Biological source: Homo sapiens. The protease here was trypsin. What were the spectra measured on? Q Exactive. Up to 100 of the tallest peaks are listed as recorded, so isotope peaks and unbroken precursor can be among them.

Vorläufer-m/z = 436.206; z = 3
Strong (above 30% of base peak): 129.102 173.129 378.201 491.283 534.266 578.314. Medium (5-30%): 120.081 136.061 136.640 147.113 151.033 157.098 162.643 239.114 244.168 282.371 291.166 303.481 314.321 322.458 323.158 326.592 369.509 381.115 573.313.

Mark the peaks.
147.113 = y1, 291.166 = y3, 378.201 = y4, 491.283 = y5, 578.314 = y6, 381.115 = b3, 129.102 = y1-H2O, 534.266 = b6-H3PO4

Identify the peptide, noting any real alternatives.
#1 AQT(ph)PPGPSLSGSK (prob. 99%)

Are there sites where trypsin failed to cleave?
There are none.

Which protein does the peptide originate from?
Serine/arginine repetitive matrix protein 2 (SRRM2, Q9UQ35), residues 1001 to 1013.